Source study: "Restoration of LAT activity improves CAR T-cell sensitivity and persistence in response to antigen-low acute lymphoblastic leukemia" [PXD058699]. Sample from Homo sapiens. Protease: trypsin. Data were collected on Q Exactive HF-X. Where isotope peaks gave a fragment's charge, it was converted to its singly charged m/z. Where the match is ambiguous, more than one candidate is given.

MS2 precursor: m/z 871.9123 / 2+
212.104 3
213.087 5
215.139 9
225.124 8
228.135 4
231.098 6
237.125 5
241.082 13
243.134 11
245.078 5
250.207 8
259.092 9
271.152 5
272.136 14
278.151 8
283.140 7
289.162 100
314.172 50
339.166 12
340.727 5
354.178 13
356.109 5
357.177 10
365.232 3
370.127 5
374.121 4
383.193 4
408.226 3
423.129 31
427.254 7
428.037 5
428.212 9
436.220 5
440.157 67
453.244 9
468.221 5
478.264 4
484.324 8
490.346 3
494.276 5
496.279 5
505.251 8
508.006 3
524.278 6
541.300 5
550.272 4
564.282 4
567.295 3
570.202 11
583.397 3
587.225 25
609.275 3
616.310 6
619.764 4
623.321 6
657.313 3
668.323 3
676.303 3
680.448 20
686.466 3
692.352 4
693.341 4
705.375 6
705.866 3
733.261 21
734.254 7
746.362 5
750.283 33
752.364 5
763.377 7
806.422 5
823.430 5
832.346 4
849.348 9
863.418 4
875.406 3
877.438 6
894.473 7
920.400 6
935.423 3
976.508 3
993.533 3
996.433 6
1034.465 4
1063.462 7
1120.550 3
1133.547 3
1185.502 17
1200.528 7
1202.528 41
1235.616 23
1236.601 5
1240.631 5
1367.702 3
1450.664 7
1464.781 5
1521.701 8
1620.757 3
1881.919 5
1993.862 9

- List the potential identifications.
  AIELNPANAVYFC(triox)NR, 0.90

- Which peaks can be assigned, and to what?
  212.10 NP internal
215.14 IE-CO internal
225.12 IE-H2O internal
228.14 LN internal
243.13 IE internal
271.15 y2-H2O
272.14 y2-NH3
283.14 NPA internal
289.16 y2
314.17 b3
339.17 ELN-H2O internal
354.18 PANA internal
357.18 ELN internal
423.13 y3-NH3
427.25 b4
440.16 y3
453.24 PANAV internal
524.28 b5-NH3
541.30 b5
570.20 y4-NH3
587.23 y4
616.31 PANAVY internal
692.35 b7-NH3
733.26 y5-NH3
750.28 y5
823.43 b8
849.35 y6
877.44 b9-NH3
894.47 b9
920.40 y7
976.51 b10-NH3
993.53 b10
1185.50 y10-NH3
1202.53 y10